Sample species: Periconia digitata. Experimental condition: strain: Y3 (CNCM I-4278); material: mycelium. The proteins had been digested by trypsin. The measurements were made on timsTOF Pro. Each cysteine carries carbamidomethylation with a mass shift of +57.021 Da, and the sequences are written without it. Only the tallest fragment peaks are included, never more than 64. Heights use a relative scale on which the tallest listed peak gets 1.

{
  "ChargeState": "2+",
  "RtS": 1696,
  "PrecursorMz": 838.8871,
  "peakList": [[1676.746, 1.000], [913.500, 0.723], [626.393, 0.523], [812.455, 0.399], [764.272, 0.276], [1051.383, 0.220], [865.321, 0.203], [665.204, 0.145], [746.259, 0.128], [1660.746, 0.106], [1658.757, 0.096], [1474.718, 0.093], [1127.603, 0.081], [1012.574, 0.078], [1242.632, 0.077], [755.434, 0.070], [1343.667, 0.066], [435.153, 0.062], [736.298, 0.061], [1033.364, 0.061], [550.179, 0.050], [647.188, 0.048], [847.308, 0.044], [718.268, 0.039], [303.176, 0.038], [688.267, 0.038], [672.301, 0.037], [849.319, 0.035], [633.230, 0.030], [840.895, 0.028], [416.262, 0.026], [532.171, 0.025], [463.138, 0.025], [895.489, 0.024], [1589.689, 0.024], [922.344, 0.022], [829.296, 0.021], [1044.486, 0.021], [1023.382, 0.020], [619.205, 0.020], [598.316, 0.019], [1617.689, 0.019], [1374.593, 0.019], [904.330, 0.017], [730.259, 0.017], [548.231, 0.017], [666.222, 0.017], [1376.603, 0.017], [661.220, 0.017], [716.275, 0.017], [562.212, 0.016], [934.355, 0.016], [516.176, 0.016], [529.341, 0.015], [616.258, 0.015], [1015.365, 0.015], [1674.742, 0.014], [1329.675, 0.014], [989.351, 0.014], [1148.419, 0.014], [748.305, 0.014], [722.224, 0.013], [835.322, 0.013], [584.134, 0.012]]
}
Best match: SDMTDDVTGEPLIQR (confidence 0.99)
PTMs: none
Molecular formula: C68H113N19O28S
Calculated mass: 1675.7723 Da
Precursor error: -7.6 ppm
Explained intensity: 65%
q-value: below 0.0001
Source protein: Adenylate kinase (ADK1, A0A9W4UA43)
Protein positions: 261-275
Peak labels:
- 303.176: y2
- 416.262: y3
- 435.153: b4
- 529.341: y4
- 532.171: b5-H2O
- 550.179: b5
- 626.393: y5
- 647.188: b6-H2O
- 665.204: b6
- 746.259: b7-H2O
- 755.434: y6
- 764.272: b7
- 812.455: y7
- 847.308: b8-H2O
- 865.321: b8
- 895.489: y8-H2O
- 904.330: b9-H2O
- 913.500: y8
- 922.344: b9
- 1012.574: y9
- 1023.382: a10
- 1033.364: b10-H2O
- 1051.383: b10
- 1127.603: y10
- 1148.419: b11
- 1242.632: y11
- 1343.667: y12
- 1374.593: b13
- 1474.718: y13